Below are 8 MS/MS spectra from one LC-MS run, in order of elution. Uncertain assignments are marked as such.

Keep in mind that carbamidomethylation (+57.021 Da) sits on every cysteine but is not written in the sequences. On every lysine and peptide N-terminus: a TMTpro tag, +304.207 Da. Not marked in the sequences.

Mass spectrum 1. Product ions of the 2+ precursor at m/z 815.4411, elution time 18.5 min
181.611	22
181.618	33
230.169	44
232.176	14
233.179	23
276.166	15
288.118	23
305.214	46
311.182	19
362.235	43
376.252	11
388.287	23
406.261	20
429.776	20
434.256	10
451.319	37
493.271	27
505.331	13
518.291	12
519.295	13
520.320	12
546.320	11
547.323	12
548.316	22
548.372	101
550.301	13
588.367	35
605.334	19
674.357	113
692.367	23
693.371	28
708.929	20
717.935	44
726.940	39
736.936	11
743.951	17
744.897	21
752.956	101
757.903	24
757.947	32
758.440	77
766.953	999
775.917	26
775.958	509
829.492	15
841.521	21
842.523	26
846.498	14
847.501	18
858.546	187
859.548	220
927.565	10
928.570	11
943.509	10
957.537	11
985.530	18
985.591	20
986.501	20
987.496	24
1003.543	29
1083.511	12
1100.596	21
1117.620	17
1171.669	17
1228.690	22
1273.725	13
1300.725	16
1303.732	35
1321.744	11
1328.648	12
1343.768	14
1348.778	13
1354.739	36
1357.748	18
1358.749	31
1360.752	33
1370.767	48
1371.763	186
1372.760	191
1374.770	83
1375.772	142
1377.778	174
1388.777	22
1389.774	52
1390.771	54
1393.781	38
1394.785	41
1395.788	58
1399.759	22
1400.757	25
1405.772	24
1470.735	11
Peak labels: 451.319 y1, 548.372 y2, 858.546 y5, 429.776 y5 2+, 362.235 b1, 548.316 b2, 605.334 b3, 841.521 y5-NH3, 927.565 y6-H3PO4, 674.357 b4-H3PO4, 520.320 a2, 305.214 cleaved tag, 928.570 y6-H3PO4 isotope
Potential peptides: {"GWGS[Phospho]PGRPK": "probable, 90%"}
Error: -0.5 ppm
Bonds covered: 6 of 8
Species: Homo sapiens

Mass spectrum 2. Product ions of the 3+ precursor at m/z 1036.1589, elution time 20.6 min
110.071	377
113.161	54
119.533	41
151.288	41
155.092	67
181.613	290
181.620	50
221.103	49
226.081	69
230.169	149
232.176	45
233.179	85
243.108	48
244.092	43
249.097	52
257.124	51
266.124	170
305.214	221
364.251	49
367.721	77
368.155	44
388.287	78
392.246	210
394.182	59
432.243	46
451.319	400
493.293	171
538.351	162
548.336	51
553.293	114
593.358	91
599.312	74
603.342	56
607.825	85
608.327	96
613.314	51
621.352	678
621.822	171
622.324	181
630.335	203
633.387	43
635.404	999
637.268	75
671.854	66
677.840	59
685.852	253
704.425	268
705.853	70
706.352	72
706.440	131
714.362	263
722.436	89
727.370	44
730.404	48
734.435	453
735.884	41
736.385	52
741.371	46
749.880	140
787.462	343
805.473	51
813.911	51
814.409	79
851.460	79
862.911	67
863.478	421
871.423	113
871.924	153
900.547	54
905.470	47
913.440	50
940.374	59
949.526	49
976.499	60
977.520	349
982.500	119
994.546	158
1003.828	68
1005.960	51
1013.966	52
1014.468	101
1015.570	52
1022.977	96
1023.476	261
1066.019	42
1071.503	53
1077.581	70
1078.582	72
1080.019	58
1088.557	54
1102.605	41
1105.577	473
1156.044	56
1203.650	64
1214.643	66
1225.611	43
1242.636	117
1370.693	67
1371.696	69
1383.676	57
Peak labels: 451.319 y1, 538.351 y2, 635.404 y3, 392.246 b1, 493.293 b2, 621.352 b3, 734.435 b4, 863.478 b5, 977.520 b6, 1105.577 b7, 1242.636 b8, 621.822 b8 2+, 1370.693 b9, 685.852 b9 2+, 714.362 b10 2+, 749.880 b11 2+, 813.911 b12 2+, 871.423 b13 2+, 1022.977 b16 2+, 704.425 y4-H3PO4, 851.460 y5-H3PO4, 603.342 b3-H2O, 1088.557 b7-NH3, 1225.611 b8-NH3, 613.314 b8-NH3 2+, 705.853 b10-NH3 2+, 741.371 b11-NH3 2+, 862.911 b13-NH3 2+, 913.440 b14-NH3 2+, 1013.966 b16-H2O 2+, 1014.468 b16-NH3 2+, 364.251 a1, 593.358 a3, 706.440 a4, 949.526 a6, 1077.581 a7, 1214.643 a8, 226.081 int. EN-H2O, 243.108 int. NQ, 244.092 int. EN, 257.124 int. QGA, 266.124 int. QH, 394.182 int. QHQ, 110.071 Imm-H, 305.214 cleaved tag, 622.324 b8 2+ isotope, 706.352 b10-NH3 2+ isotope, 814.409 b12 2+ isotope, 871.924 b13 2+ isotope, 1078.582 a7 isotope, 1371.696 b9 isotope
Potential peptides: {"STQIENQHQGAQDTSDLM[Oxidation]S[Phospho]PSK": "favoured, 80%", "STQIENQHQGAQDTS[Phospho]DLM[Oxidation]SPSK": "outside chance, 10%", "STQIENQHQGAQDT[Phospho]SDLM[Oxidation]SPSK": "outside chance, 5%"}
Positional isomers that this scan does not fully resolve.
Species: Homo sapiens

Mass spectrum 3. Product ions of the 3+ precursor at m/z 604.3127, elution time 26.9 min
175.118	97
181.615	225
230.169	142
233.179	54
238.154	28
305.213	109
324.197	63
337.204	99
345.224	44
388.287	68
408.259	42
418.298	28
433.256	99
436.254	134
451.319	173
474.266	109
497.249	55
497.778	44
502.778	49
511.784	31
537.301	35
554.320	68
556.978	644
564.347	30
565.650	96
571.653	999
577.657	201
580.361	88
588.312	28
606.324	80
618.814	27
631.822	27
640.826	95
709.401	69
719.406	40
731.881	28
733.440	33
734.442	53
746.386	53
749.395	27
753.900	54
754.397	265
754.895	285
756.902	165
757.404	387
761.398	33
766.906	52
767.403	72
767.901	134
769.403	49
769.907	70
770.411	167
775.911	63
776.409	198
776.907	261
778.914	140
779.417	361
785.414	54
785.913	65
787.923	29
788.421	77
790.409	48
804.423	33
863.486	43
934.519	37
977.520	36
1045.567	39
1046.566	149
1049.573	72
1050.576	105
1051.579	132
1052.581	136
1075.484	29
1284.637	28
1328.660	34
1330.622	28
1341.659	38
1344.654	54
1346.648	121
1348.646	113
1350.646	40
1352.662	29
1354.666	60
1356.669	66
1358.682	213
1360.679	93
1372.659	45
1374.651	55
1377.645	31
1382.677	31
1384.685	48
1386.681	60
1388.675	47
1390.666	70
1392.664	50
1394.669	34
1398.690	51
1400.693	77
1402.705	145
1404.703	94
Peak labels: 451.319 y1, 580.361 y2, 709.401 y3, 433.256 y4 2+, 497.778 y5 2+, 554.320 y6 2+, 436.254 b1, 537.301 b2, 977.520 y5-NH3, 606.324 b3-H3PO4, 719.406 b4-H3PO4, 502.778 b6-H3PO4 2+, 631.822 b8-H3PO4 2+, 408.259 a1, 571.653 prec-H3PO4 3+, 305.213 cleaved tag
Potential peptides: {"MTS[Phospho]IEREEK": "probable, 95%"}
Error: -1.7 ppm
Bonds covered: 8 of 8
Species: Homo sapiens

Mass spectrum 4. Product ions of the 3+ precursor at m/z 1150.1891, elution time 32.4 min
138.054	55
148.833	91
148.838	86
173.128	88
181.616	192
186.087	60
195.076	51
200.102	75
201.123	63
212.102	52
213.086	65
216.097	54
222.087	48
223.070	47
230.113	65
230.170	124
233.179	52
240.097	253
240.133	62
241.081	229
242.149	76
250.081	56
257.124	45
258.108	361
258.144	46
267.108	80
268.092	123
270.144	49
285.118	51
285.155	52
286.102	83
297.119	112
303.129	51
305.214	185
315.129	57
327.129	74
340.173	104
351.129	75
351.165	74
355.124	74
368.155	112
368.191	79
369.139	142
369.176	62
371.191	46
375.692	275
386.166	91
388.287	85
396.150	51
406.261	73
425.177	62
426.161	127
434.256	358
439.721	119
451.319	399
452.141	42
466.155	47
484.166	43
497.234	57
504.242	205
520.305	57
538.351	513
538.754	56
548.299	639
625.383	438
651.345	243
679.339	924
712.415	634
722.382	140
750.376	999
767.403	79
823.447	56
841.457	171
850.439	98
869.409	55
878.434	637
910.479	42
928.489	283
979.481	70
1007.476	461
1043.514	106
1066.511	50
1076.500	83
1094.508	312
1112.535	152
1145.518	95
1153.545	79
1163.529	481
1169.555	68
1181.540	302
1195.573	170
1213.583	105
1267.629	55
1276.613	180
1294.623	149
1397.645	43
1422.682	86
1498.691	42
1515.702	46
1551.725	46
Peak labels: 451.319 y1, 538.351 y2, 625.383 y3, 712.415 y4, 841.457 y5, 928.489 y6, 1043.514 y7, 434.256 b1, 548.299 b2, 679.339 b3, 750.376 b4, 878.434 b5, 1007.476 b6, 1094.508 b7, 1181.540 b8, 1294.623 b9, 1422.682 b10, 1551.725 b11, 823.447 y5-H2O, 910.479 y6-H2O, 1112.535 y8-H3PO4, 1213.583 y9-H3PO4, 1515.702 y12-H3PO4, 1076.500 b7-H2O, 1163.529 b8-H2O, 1276.613 b9-H2O, 406.261 a1, 520.305 a2, 651.345 a3, 722.382 a4, 850.439 a5, 979.481 a6, 1066.511 a7, 1153.545 a8, 173.128 int. SI-CO, 186.087 int. QG, 200.102 int. AQ, 201.123 int. SI, 216.097 int. NT, 230.113 int. QE-CO, 240.097 int. QE-H2O, 240.133 int. GVT-H2O, 242.149 int. IQ, 258.108 int. QE, 258.144 int. GVT, 285.118 int. TSN-H2O, 285.155 int. QGV, 297.119 int. EQG-H2O, 303.129 int. TSN, 315.129 int. EQG, 368.155 int. QEQ-H2O, 371.191 int. IQE, 386.166 int. QEQ, 305.214 cleaved tag
Potential peptides: {"ENMAQESSIQEQGVTSNTS[Phospho]DSESSSK": "probable, 90%", "ENMAQESSIQEQGVTSNT[Phospho]SDSESSSK": "outside chance, 5%"}
Positional isomers that this scan does not fully resolve.
Error: -0.8 ppm
Bonds covered: 18 of 25

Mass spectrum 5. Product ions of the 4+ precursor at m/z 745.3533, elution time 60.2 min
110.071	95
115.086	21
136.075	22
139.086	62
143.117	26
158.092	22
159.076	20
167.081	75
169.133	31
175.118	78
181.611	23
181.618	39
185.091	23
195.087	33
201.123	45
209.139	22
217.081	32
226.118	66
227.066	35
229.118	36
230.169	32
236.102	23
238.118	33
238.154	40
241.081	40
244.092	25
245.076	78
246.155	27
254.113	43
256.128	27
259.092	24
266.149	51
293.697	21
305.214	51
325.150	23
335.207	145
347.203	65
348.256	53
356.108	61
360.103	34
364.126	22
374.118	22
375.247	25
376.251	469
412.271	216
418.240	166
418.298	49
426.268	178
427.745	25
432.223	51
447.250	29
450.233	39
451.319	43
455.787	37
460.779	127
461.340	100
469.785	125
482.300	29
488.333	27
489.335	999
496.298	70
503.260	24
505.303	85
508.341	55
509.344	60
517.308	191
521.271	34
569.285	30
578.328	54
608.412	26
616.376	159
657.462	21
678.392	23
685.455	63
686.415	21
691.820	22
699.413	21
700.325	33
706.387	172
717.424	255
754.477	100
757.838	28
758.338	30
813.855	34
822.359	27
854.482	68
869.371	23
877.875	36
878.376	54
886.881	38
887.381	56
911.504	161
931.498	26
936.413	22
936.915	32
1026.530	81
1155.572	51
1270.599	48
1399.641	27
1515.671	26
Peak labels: 175.118 y1, 246.155 y2, 347.203 y3, 418.240 y4, 517.308 y5, 616.376 y6, 717.424 y7, 854.482 y8, 427.745 y8 2+, 911.504 y9, 1026.530 y10, 1155.572 y11, 1270.599 y12, 1399.641 y13, 700.325 y13 2+, 757.838 y14 2+, 822.359 y15 2+, 886.881 y16 2+, 936.413 y17 2+, 376.251 b1, 489.335 b2, 685.455 b4, 158.092 y1-NH3, 699.413 y7-H2O, 447.250 y9-H2O 2+, 569.285 y11-H2O 2+, 877.875 y16-H2O 2+, 754.477 b5-H3PO4, 931.498 b6-H2O, 348.256 a1, 461.340 a2, 657.462 a4, 159.076 int. SA, 167.081 int. PS-H2O, 185.091 int. PS, 195.087 int. GH, 201.123 int. TV, 217.081 int. ED-CO, 227.066 int. ED-H2O, 229.118 int. VE, 238.118 int. PSA-H2O, 241.081 int. EE-H2O, 245.076 int. ED, 256.128 int. PSA, 259.092 int. EE, 356.108 int. EED-H2O, 360.103 int. DED, 364.126 int. PVS[Phospho], 374.118 int. EED, 110.071 Imm-H, 305.214 cleaved tag, 758.338 y14 2+ isotope, 878.376 y16-H2O 2+ isotope, 887.381 y16 2+ isotope, 936.915 y17 2+ isotope
Potential peptides: {"AIPVS[Phospho]PSAVEEDEDEDGHTVVATAR": "secure, 98%"}
Error: -1.3 ppm
Bonds covered: 20 of 24
Species: Homo sapiens

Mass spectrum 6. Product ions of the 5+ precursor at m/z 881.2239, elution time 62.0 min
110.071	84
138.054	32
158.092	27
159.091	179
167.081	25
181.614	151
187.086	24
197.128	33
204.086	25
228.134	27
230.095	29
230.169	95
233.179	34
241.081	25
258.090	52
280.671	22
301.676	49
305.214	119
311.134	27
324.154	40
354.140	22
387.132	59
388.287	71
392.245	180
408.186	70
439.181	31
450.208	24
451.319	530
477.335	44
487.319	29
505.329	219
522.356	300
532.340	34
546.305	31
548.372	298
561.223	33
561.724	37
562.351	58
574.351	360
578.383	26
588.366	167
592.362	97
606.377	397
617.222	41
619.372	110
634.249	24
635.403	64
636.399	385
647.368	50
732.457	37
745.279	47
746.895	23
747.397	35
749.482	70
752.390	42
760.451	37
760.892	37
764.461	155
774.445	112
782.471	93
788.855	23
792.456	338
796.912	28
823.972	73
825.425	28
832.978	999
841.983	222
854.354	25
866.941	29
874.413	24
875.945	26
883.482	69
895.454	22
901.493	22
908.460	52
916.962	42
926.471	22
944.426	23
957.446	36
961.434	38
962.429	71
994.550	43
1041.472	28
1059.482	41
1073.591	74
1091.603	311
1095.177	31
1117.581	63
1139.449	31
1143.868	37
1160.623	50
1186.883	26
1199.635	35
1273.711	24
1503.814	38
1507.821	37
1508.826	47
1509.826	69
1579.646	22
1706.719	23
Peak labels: 451.319 y1, 522.356 y2, 636.399 y3, 749.482 y4, 392.245 b1, 505.329 b2, 606.377 b3, 792.456 b4, 1073.591 b7, 619.372 y3-NH3, 732.457 y4-NH3, 487.319 b2-H2O, 588.366 b3-H2O, 774.445 b4-H2O, 1199.635 b9-H3PO4, 760.892 b12-H3PO4 2+, 477.335 a2, 578.383 a3, 764.461 a4, 324.154 int. PPE, 354.140 int. SEH, 387.132 int. PCE, 450.208 int. PSHAG, 617.222 int. PCETE, 745.279 int. PCETEQ, 110.071 Imm-H, 159.091 Imm-W, 305.214 cleaved tag
Potential peptides: {"SLTWPPSGS[Phospho]PSHAGTTPPENGLSEHPCETEQINAK": "favoured, 65%", "SLTWPPSGSPS[Phospho]HAGTTPPENGLSEHPCETEQINAK": "outside chance, 10%", "another sequence or form": "outside chance, 25%"}
Positional isomers that this scan does not fully resolve.

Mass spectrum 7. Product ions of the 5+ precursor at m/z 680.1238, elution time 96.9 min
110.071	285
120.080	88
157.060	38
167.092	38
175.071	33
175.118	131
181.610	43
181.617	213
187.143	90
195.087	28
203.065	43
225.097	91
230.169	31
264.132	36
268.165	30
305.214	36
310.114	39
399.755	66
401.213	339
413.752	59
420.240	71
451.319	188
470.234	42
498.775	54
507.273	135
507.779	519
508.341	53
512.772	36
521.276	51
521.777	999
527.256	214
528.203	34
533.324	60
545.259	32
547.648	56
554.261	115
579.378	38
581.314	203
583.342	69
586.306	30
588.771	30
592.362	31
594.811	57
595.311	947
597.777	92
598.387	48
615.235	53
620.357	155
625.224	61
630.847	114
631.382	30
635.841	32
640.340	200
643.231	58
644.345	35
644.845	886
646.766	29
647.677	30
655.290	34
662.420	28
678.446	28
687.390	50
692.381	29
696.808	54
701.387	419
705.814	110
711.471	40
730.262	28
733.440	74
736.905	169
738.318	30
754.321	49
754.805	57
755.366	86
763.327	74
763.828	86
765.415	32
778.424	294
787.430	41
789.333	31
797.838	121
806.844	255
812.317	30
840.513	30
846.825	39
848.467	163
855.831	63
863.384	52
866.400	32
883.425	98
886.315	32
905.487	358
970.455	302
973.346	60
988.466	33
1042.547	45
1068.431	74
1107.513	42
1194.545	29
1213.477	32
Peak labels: 175.118 y1, 401.213 y3, 738.318 y6, 1068.431 y9, 646.766 y11 2+, 754.805 y13 2+, 812.317 y14 2+, 855.831 y15 2+, 420.240 b1, 507.273 b2, 620.357 b3, 733.440 b4, 848.467 b5, 905.487 b6, 1042.547 b7, 521.777 b7 2+, 595.311 b8 2+, 644.845 b9 2+, 701.387 b10 2+, 736.905 b11 2+, 787.430 b12 2+, 470.234 y4-H3PO4, 527.256 y5-H3PO4, 264.132 y5-H3PO4 2+, 640.340 y6-H3PO4, 755.366 y7-H3PO4, 883.425 y8-H3PO4, 970.455 y9-H3PO4, 1107.513 y10-H3PO4, 554.261 y10-H3PO4 2+, 1194.545 y11-H3PO4, 597.777 y11-H3PO4 2+, 655.290 y12-H3PO4 2+, 705.814 y13-H3PO4 2+, 763.327 y14-H3PO4 2+, 806.844 y15-H3PO4 2+, 846.825 y15-H2O 2+, 863.384 y16-H3PO4 2+, 512.772 b7-H2O 2+, 586.306 b8-H2O 2+, 635.841 b9-H2O 2+, 692.381 b10-H2O 2+, 778.424 b12-H2O 2+, 592.362 a3, 167.092 int. GH-CO, 175.071 int. SD-CO, 195.087 int. GH, 203.065 int. SD, 225.097 int. SH, 310.114 int. DGH, 110.071 Imm-H, 120.080 Imm-F, 305.214 cleaved tag, 763.828 y14-H3PO4 2+ isotope
Potential peptides: {"DSLLDGHFVLATLSDTDSHSQDLGS[Phospho]PER": "secure, 99%"}
Error: -0.5 ppm
Bonds covered: 20 of 27
Species: Homo sapiens

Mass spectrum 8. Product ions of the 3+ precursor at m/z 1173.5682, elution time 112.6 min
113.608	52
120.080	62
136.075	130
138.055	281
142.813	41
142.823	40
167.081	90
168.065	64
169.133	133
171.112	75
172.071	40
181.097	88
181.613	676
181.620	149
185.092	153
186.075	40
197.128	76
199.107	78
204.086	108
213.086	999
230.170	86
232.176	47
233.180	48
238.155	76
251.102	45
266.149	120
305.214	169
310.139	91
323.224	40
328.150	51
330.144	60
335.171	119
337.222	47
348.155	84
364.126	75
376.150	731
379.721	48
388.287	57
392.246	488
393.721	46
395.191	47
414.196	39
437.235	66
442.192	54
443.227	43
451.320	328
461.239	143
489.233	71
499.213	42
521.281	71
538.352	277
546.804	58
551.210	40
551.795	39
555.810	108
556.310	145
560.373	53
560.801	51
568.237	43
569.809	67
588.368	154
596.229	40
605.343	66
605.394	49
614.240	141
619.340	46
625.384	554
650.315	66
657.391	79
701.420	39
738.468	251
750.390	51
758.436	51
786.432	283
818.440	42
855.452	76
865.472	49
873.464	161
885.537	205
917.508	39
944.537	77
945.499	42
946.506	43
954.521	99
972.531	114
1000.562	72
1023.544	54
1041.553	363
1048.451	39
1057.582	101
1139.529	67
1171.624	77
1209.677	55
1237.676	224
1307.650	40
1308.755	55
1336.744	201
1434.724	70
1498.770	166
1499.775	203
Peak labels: 451.320 y1, 538.352 y2, 625.384 y3, 738.468 y4, 885.537 y5, 1000.562 y6, 1057.582 y7, 1171.624 y8, 1498.770 y11, 392.246 b1, 588.368 b3, 657.391 b4-H3PO4, 786.432 b5-H3PO4, 873.464 b6-H3PO4, 972.531 b7-H3PO4, 1139.529 b8-H3PO4, 1434.724 b11-H3PO4, 560.373 a3, 310.139 int. PTE-H2O, 328.150 int. PTE, 364.126 int. PVS[Phospho], 376.150 int. PDY, 442.192 int. PTEN, 489.233 int. PDYL, 499.213 int. PTENG, 614.240 int. PTENGD, 120.080 Imm-F, 136.075 Imm-Y, 305.214 cleaved tag, 1499.775 y11 isotope
Potential peptides: {"SPVS[Phospho]ESVS[Phospho]PVVPDYLPTENGDFLSSK": "probable, 85%", "SPVSES[Phospho]VS[Phospho]PVVPDYLPTENGDFLSSK": "outside chance, 10%"}
Positional isomers that this scan does not fully resolve.
Error: +0.7 ppm
Bonds covered: 11 of 25
Species: Homo sapiens

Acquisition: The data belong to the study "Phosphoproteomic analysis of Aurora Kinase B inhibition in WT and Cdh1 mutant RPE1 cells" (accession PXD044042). This sample is of Homo sapiens origin. Urea lysis, reduction/alkylation, LysC/trypsin digestion, TMT16 labelling, pooling, Fe-NTA phosphopeptide enrichment, StageTip desalting; hrMS2 on Orbitrap Eclipse (flow-through fractionated by basic reverse phase for RTS-SPS-MS3). Sample conditions: strain: RPE1; material: cells; tmt mix: wild type and Cdh1 mutant, barasertib and untreated. The enzyme used for digestion was trypsin. Fragment spectra were generated by HCD and measured on Orbitrap Eclipse.